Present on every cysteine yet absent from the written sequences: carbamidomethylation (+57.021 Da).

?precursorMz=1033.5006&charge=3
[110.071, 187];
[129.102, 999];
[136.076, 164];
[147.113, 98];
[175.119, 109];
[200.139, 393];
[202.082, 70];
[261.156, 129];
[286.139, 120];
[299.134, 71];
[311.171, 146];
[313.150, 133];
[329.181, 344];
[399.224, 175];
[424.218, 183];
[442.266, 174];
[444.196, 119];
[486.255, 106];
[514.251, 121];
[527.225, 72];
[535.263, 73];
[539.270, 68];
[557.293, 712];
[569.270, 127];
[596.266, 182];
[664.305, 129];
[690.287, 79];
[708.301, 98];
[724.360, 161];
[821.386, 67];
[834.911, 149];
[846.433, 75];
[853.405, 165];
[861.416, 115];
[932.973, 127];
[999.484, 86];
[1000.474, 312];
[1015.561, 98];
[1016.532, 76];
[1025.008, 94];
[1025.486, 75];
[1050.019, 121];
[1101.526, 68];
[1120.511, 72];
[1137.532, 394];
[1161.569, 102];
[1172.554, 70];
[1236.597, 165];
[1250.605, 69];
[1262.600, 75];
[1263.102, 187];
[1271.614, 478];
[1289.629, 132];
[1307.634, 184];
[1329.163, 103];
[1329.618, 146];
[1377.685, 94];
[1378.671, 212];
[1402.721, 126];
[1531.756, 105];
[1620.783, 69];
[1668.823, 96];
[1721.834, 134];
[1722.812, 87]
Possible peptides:
1) AKELDPTNMTYITNQAAVHFEKGDYNK [99%]
Formula: C136H208N36O45S | Mass error: -0.5 ppm | Neutral mass: 3097.480 Da | Residues whose order the peaks leave open: A1-K2, P6-T7, N8-M9, Y11-I12, N14-Q15, G23-D24
Assignments:
y1-H2O 129.102
b5 557.293
y22++ 1271.614
y9 1137.532
b2 200.139
b3 329.181
b9 1000.474
y12 1378.671
imm. H 110.071
y22-NH3++ 1263.102
y11 1307.634
y3 424.218
y5 596.266
b4 442.266
y10 1236.597
y7 853.405
imm. Y 136.076
y6 724.360
b24-NH3++ 1329.618
b3-H2O 311.171
y15 1721.834
int(PTN) 313.150
y11-H2O 1289.629
y2 261.156
y9++ 569.270
b19++ 1050.019
y15++ 861.416
int(KELD) 486.255
int(PTNMTY) 708.301
y1 147.113
b12 1377.685
y17++ 999.484
y22-H2O++ 1262.600
y9-NH3 1120.511
y20++ 1172.554
y14 1620.783
b10 1101.526
Probably co-isolated: SNPVHEIQSLDEVTNLDR, charge 2, m/z 1033.51; its peaks: y1 175.119, b2 202.082, b3 299.134, b5 535.263, b6 664.305, y7 846.433, y10 1161.569, y12 1402.721, y13 1531.756, y14 1668.823

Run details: Organism: Mus musculus. Proteolysis: trypsin. Note that the data were acquired on Orbitrap Exploris 480 with HCD fragmentation.